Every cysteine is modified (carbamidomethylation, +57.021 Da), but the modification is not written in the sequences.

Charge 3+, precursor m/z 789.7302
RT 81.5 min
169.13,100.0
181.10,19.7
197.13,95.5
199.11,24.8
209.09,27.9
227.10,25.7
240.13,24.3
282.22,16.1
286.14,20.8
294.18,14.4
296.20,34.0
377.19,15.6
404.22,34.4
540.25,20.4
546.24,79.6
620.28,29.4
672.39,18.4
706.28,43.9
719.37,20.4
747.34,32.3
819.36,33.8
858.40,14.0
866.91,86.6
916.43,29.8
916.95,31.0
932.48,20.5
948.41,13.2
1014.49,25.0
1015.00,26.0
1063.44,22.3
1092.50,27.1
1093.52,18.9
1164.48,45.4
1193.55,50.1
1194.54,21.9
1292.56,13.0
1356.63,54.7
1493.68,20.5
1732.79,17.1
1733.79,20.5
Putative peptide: EPIPVVPAAHYTCGGVVTDTAGR
Probability correct: 99%
Other candidates: none
Modified residues: only the fixed ones | Elemental formula: C103H163N29O33S | Calculated mass: 2366.1689 Da | Intensity explained: 49% | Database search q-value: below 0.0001 | Measured neutral mass: 2366.169 Da | Residues whose order the peaks leave open: E1-P2, P4-V5, P7-A9, G14-V16, V17-D19, T20-R23
Peak labels:
  404.22 y4
  719.37 y7
  932.48 y10
  1092.50 y11
  1193.55 y12
  1356.63 y13
  1493.68 y14
  747.34 y14²⁺
  1732.79 y17
  866.91 y17²⁺
  916.43 y18²⁺
  1014.49 y20²⁺
  227.10 b2
  858.40 y17-NH3²⁺
  209.09 b2-H2O
  199.11 a2
  240.13 int(PAA)
  296.20 int(PVV)
  377.19 int(PAAH)
  540.25 int(PAAHY)
  1733.79 y17 iso1

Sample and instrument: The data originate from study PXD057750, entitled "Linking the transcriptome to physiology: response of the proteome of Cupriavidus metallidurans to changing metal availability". Organism: Cupriavidus metallidurans CH34. Conditions of this sample: medium: Tris-buffered mineral salt medium with sodium gluconate. Protein cleavage by trypsin. Fragmentation by HCD; spectra measured on Orbitrap Exploris 480.